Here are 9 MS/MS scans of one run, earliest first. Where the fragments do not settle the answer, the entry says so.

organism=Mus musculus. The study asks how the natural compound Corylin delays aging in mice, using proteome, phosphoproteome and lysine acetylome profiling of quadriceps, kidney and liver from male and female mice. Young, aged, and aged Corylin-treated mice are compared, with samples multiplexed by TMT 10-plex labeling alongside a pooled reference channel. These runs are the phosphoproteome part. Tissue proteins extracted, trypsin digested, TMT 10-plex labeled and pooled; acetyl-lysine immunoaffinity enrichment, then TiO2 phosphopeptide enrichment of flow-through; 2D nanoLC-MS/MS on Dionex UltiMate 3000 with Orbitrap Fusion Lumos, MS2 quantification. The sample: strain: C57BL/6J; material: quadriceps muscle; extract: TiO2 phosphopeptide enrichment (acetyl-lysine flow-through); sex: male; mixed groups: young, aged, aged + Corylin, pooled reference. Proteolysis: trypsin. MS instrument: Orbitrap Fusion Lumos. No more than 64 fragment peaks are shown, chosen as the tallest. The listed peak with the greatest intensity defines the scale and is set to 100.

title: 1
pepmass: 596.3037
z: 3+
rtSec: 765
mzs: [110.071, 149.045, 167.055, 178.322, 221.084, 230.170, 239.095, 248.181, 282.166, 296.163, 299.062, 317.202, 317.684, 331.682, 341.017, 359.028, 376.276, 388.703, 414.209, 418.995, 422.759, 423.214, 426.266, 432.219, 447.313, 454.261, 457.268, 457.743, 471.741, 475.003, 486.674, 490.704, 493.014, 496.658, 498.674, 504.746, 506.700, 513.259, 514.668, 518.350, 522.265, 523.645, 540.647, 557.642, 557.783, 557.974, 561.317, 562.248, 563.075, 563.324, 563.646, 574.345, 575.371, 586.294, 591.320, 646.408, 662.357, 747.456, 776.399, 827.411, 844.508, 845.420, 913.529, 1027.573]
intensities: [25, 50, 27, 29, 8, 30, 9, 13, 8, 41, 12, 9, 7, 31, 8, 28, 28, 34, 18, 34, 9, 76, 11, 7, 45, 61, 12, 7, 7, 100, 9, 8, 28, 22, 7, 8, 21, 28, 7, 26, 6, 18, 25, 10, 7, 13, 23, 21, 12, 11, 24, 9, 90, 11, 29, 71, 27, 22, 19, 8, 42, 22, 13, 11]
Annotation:
mz,ion
110.071,immonium H
230.170,cleaved tag
296.163,b3^2
317.202,b1
331.682,b4^2
376.276,y1
388.703,b5^2
422.759,y7^2
423.214,b6-H3PO4^2
426.266,a2
447.313,y2
454.261,b2
457.268,y8-H3PO4^2
471.741,b7-H3PO4^2
518.350,y3
522.265,b8-H3PO4^2
557.783,b9-H3PO4^2
562.248,b8-H2O^2
563.324,a3
563.646,parent-H3PO4^3
575.371,y4
586.294,b10-H3PO4^2
591.320,b3
646.408,y5
662.357,b4
747.456,y6
776.399,b5
844.508,y7
845.420,b6-H3PO4
913.529,y8-H3PO4
1027.573,y9-H3PO4
Potential peptides:
1) [+229.1629]-SHHANS[+79.9663]PTAGAAK[+229.1629] (99%)
Matched intensity: 58%
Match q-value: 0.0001
Precursor neutral mass: 1785.889 Da
Order not fixed by the main ion series: none

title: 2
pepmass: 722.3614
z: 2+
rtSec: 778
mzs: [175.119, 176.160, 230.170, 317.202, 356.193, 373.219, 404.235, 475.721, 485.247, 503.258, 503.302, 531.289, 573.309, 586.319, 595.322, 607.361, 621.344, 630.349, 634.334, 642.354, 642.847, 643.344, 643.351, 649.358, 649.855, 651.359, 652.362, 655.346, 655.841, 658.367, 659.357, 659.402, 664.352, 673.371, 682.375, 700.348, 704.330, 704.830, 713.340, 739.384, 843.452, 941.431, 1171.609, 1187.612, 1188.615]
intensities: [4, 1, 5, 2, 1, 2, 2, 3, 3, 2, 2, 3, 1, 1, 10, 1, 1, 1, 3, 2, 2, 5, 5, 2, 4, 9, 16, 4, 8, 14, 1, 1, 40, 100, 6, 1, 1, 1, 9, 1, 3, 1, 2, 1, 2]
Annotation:
mz,ion
175.119,y1
230.170,cleaved tag
317.202,b1
356.193,y3-NH3
373.219,y3
404.235,b2
503.302,b3
531.289,y5
586.319,b10-H3PO4^2
659.357,b5-H3PO4
673.371,parent-H3PO4^2
Potential peptides:
1) [+229.1629]-SSVS[+79.9663]SRGTPTR (50%)
2) [+229.1629]-SSVSS[+79.9663]RGTPTR (45%)
Positional isomers that this scan does not fully resolve.
Precursor neutral mass: 1442.708 Da

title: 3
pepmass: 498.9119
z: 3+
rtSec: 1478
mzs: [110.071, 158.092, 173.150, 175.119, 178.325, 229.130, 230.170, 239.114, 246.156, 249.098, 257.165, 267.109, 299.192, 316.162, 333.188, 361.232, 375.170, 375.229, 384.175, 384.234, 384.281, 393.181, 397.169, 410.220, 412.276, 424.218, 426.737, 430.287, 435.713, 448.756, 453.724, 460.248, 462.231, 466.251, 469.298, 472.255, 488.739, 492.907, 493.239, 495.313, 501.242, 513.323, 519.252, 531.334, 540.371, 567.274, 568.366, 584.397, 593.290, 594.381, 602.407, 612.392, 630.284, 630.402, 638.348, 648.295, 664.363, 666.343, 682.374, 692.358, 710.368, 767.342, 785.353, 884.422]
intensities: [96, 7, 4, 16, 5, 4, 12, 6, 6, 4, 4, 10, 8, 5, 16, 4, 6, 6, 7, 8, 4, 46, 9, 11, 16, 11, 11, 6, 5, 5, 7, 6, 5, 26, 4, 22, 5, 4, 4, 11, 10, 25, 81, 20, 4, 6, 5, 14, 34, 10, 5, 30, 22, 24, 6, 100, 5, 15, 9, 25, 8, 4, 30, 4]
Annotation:
mz,ion
110.071,immonium H
158.092,y1-NH3
175.119,y1
229.130,y2-NH3
230.170,cleaved tag
239.114,int. HE-CO
246.156,y2
249.098,int. HE-H2O
267.109,int. HE
316.162,y3-NH3
333.188,y3
375.229,b5-H3PO4^2
384.175,y7-H2O^2
393.181,y7^2
397.169,b1
412.276,b2-H3PO4
424.218,b5^2
462.231,y4
466.251,parent-H3PO4^3
488.739,b6^2
492.907,parent-H2O^3
493.239,y9^2
501.242,y5-H2O
513.323,b3-H3PO4
519.252,y5
593.290,b3-H2O
612.392,b4-H3PO4
630.284,y6-H2O
648.295,y6
682.374,a4
692.358,b4-H2O
710.368,b4
767.342,y7-H2O
785.353,y7
884.422,y8
Potential peptides:
1) [+229.1629]-S[+79.9663]ITVHEGESAR (99%)
Matched intensity: 74%
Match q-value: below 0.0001
Precursor neutral mass: 1493.714 Da
Order not fixed by the main ion series: none

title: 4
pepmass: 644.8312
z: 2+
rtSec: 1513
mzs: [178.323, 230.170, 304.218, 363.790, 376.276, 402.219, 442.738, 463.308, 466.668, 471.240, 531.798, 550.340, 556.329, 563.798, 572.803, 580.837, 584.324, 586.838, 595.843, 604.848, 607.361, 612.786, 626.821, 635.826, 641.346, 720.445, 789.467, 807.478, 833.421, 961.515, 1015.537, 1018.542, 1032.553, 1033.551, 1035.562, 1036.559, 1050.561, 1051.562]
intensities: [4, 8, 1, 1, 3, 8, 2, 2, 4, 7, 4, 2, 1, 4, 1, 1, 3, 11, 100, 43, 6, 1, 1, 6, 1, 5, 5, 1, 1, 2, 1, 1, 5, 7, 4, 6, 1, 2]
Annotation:
mz,ion
230.170,cleaved tag
376.276,y1
402.219,b2
463.308,y2
471.240,b3-H3PO4
550.340,y3
584.324,b4-H3PO4
595.843,parent-H3PO4^2
607.361,y4
635.826,parent-H2O^2
641.346,b5-H3PO4
720.445,y5
789.467,y6-H3PO4
Potential peptides:
1) [+229.1629]-GDS[+79.9663]IGSSK[+229.1629] (99%)
Matched intensity: 58%
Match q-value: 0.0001
Precursor neutral mass: 1287.648 Da
Order not fixed by the main ion series: G1-D2

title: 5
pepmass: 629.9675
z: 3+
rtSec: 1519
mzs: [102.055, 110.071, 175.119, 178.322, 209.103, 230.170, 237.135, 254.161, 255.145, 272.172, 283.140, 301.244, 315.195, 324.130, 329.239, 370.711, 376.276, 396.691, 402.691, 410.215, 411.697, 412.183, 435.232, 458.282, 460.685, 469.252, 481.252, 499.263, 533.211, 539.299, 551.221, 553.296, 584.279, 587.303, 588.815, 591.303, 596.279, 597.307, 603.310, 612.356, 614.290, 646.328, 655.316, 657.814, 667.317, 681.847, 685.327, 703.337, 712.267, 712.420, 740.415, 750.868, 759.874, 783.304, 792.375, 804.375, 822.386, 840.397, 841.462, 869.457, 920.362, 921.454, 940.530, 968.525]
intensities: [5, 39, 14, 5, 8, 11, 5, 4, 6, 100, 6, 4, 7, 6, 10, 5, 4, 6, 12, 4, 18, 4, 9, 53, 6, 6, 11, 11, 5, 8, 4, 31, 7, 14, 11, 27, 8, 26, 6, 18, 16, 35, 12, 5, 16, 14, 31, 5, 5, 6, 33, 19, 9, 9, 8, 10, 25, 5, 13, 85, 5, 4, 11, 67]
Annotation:
mz,ion
102.055,immonium E
110.071,immonium H
175.119,y1
209.103,int. HA
230.170,cleaved tag
237.135,int. VH
254.161,y2-H2O
255.145,y2-NH3
272.172,y2
283.140,int. PGQ
301.244,a1
324.130,int. HAD
329.239,b1
411.697,y8-H3PO4^2
412.183,int. EPGQ
458.282,b2
460.685,y8^2
499.263,y5-H3PO4
553.296,b8^2
588.815,b9^2
597.307,parent-H3PO4^3
612.356,b4
614.290,y6-H3PO4
646.328,b10^2
681.847,b11^2
685.327,y7-H3PO4
712.267,y6
712.420,a5
740.415,b5
759.874,b13-H3PO4^2
783.304,y7
822.386,y8-H3PO4
841.462,a6
869.457,b6
920.362,y8
921.454,y9-H3PO4
940.530,a7
968.525,b7
Potential peptides:
1) [+229.1629]-VEPGQEVHADASS[+79.9663]PR (95%)
Matched intensity: 77%
Precursor neutral mass: 1886.881 Da
Order not fixed by the main ion series: P3-G4, S12-S13

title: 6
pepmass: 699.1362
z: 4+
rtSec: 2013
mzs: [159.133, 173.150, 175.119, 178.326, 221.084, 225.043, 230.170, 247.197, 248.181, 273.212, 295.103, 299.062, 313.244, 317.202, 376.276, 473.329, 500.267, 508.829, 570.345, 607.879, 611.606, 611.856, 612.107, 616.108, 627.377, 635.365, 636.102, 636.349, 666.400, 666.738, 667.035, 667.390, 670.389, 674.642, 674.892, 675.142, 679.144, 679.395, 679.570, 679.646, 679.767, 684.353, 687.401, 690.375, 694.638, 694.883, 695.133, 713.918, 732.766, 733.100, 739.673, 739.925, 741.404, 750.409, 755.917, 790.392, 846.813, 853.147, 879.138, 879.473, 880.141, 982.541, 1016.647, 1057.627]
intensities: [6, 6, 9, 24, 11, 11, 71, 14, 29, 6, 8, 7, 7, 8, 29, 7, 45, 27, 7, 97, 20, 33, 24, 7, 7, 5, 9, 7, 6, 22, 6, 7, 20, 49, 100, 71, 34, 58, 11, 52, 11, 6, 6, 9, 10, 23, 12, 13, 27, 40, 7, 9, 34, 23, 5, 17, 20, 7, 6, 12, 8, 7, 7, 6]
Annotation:
mz,ion
230.170,cleaved tag
317.202,b1
376.276,y1
500.267,b3-H3PO4
508.829,y5^2
570.345,int. K[+229.1629]PD
607.879,y7^2
635.365,b8-H3PO4^2
667.390,y12^3
674.642,parent-H3PO4^4
674.892,parent-H3PO4^4 iso1
675.142,parent-H3PO4^4 iso2
684.353,b8^2
694.638,parent-H2O^4
694.883,parent-NH3^4
695.133,parent-NH3^4 iso1
713.918,y9^2
732.766,y14^3
733.100,y14^3 iso1
741.404,b10-H3PO4^2
790.392,b10^2
1016.647,y5
Potential peptides:
1) [+229.1629]-SNS[+79.9663]PVSEK[+229.1629]PDPTPAK[+229.1629]DK[+229.1629] (85%)
2) anything else (15%)
Matched intensity: 54%
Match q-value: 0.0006
Precursor neutral mass: 2792.516 Da
Order not fixed by the main ion series: N2-S3, P4-V5, S6-K8, P9-D10, P11-T12, P13-D16

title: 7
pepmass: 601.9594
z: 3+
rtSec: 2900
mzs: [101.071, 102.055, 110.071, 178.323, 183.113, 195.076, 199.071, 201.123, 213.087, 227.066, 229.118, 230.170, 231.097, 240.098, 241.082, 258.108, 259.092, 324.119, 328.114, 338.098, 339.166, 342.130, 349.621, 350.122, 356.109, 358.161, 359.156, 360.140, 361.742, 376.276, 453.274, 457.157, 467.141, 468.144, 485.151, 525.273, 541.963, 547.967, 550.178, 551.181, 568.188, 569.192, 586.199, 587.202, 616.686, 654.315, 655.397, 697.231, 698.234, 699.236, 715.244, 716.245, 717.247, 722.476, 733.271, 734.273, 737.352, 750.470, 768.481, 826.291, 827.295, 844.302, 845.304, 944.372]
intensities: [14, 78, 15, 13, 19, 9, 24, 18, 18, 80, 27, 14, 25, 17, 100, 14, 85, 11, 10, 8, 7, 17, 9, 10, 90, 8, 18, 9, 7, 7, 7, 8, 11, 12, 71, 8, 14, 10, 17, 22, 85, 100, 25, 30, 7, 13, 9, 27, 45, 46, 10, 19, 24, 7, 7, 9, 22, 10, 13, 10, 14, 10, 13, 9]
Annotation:
mz,ion
102.055,immonium E
110.071,immonium H
230.170,cleaved tag
376.276,y1
453.274,b7-H3PO4^2
525.273,y2
654.315,y3
655.397,b5-H3PO4
737.352,y4-CH4SO
768.481,b6-H3PO4
Potential peptides:
1) [+229.1629]-VLGSS[+79.9663]IHM[+15.9949]EC[+45.9877]K[+229.1629] (55%)
2) [+229.1629]-VLGS[+79.9663]SIHM[+15.9949]EC[+45.9877]K[+229.1629] (35%)
Positional isomers that this scan does not fully resolve.
Precursor neutral mass: 1802.856 Da

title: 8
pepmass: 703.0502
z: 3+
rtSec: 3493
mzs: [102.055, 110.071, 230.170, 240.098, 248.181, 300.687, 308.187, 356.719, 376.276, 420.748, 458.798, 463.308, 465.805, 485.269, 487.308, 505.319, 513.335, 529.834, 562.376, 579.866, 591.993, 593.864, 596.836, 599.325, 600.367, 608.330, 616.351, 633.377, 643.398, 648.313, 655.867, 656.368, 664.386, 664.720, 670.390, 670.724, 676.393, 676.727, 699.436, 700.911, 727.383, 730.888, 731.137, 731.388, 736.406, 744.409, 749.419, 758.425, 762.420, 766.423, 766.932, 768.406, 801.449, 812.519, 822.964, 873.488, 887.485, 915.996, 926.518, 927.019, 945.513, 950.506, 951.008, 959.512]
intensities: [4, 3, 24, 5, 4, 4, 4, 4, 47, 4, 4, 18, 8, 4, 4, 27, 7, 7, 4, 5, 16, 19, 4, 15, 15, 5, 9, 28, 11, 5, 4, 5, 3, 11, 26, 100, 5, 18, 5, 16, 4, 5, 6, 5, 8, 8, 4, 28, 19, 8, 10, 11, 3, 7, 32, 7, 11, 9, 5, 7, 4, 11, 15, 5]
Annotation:
mz,ion
102.055,immonium E
110.071,immonium H
230.170,cleaved tag
300.687,y3^2
356.719,b5-H3PO4^2
376.276,y1
420.748,b6-H3PO4^2
485.269,b7-H3PO4^2
513.335,y2
599.325,b9-H3PO4^2
600.367,y3
648.313,b9^2
655.867,b10-H3PO4^2
656.368,b10-H3PO4^2 iso1
670.390,parent-H3PO4^3
699.436,y4
812.519,y5
Potential peptides:
1) [+229.1629]-SGRLS[+79.9663]QELDLVSHK[+229.1629] (70%)
2) [+229.1629]-S[+79.9663]GRLSQELDLVSHK[+229.1629] (25%)
Positional isomers that this scan does not fully resolve.
Precursor neutral mass: 2106.129 Da

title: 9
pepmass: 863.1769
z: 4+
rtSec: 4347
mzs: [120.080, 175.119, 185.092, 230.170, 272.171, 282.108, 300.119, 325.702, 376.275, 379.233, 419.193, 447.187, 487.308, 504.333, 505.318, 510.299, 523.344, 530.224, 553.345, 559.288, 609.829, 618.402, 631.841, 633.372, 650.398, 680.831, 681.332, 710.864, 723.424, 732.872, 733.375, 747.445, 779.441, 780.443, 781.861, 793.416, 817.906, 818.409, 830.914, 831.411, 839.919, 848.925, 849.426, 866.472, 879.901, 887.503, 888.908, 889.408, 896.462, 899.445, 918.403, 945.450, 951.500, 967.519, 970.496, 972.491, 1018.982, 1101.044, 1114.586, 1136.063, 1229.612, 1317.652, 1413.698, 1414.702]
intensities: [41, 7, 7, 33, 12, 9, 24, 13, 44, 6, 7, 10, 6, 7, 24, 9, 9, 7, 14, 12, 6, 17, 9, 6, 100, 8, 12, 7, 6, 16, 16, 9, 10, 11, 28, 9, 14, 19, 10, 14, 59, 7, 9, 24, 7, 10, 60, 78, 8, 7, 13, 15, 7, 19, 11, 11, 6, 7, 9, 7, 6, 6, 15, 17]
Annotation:
mz,ion
120.080,immonium F
175.119,y1
185.092,int. PS
230.170,cleaved tag
272.171,y2
282.108,int. PSD-H2O
300.119,int. PSD
325.702,y6^2
379.233,int. PPAL
447.187,int. FPSD
510.299,b5-H3PO4^2
553.345,y5
559.288,b5^2
631.841,b7-H3PO4^2
633.372,y6-NH3
650.398,y6
680.831,b7^2
681.332,b7^2 iso1
732.872,b9-H3PO4^2
733.375,b9-H3PO4^2 iso1
779.441,y7
781.861,b9^2
839.919,b11-H3PO4^2
866.472,y8
879.901,b11-H2O^2
888.908,b11^2
889.408,b11^2 iso1
896.462,b12-H3PO4^2
945.450,b12^2
967.519,y9
1018.982,b13^2
1114.586,y10
1229.612,y11
1413.698,y13
1414.702,y13 iso1
Potential peptides:
1) [+229.1629]-K[+229.1629]TS[+79.9663]FDQDSDVDIFPSDFTSEPPALPR (65%)
2) [+229.1629]-K[+229.1629]T[+79.9663]SFDQDSDVDIFPSDFTSEPPALPR (25%)
Positional isomers that this scan does not fully resolve.
Precursor neutral mass: 3448.678 Da